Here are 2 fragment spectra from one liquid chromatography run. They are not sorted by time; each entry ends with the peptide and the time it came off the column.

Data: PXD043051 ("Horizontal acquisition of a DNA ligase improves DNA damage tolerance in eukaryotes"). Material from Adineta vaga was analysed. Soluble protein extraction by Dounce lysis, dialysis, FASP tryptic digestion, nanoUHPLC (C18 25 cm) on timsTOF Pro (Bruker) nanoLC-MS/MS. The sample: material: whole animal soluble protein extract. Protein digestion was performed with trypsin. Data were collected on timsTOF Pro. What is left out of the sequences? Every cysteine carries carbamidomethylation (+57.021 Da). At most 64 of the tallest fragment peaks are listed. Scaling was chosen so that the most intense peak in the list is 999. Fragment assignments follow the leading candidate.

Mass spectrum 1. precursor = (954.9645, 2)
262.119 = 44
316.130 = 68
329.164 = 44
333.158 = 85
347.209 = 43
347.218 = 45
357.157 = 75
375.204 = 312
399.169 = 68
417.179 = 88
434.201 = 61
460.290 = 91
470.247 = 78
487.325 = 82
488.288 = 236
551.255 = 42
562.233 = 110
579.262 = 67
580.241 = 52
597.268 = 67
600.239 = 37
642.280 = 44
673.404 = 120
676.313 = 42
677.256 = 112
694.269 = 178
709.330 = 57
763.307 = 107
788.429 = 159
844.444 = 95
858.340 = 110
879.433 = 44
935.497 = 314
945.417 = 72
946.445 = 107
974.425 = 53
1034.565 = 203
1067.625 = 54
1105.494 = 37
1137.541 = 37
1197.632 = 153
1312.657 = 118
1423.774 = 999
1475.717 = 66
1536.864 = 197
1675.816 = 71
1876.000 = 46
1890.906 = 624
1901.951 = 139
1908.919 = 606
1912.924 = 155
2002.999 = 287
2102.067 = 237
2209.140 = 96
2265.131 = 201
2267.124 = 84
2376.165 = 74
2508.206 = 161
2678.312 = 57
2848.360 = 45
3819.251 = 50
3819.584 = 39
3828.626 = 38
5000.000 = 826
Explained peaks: b3-NH3 = 316.13; b3 = 333.16; b4-NH3 = 417.18; b4 = 434.20; y4 = 487.33; b5-H2O = 579.26; b5-NH3 = 580.24; b5 = 597.27; y5 = 673.40; y6 = 788.43; b7-NH3 = 858.34; y7 = 935.50; parent-NH3^2 = 946.45; b8 = 974.43; y8 = 1034.57; y9 = 1197.63; y10 = 1312.66; y11 = 1475.72; parent = 1908.92
Leading candidate: QGFTYDYVFDWNLLK
Conf.: 99%
RT (min): 94.8

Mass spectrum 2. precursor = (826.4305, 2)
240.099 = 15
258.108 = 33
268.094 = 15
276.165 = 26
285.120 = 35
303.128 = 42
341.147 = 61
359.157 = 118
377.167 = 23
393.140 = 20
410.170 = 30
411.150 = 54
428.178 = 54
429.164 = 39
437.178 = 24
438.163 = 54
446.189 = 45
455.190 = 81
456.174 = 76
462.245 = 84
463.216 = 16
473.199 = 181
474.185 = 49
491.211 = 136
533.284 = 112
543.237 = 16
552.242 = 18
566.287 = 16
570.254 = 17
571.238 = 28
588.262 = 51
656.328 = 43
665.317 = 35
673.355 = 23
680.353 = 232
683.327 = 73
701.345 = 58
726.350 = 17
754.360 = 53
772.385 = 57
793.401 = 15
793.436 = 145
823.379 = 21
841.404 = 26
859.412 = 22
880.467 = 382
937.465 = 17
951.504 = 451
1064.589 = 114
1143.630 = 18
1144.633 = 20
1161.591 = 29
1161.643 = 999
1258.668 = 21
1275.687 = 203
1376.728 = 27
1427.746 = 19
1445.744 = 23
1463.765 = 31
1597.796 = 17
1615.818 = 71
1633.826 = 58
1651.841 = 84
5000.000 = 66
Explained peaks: b3-H2O = 258.11; y2 = 276.17; internal-STN-H2O = 285.12; internal-STN = 303.13; b4-H2O = 359.16; b4 = 377.17; y3 = 462.25; a5 = 463.22; b5-H2O = 473.20; b5-NH3 = 474.19; b5 = 491.21; y4 = 533.28; b6-H2O = 570.25; b6-NH3 = 571.24; b6 = 588.26; a7 = 673.36; y5 = 680.35; b7 = 701.35; b8 = 772.39; y6 = 793.44; b9-H2O = 841.40; b9 = 859.41; y7 = 880.47; y8 = 951.50; y9 = 1064.59; y10-H2O = 1143.63; y10-H2O 13C = 1144.63; y10 = 1161.64; y11-NH3 = 1258.67; y11 = 1275.69; y12 = 1376.73; y13-H2O = 1445.74; y13 = 1463.77; parent = 1651.84
Leading candidate: STSTNPIASIFAWTR
Conf.: 99%
RT (min): 87.5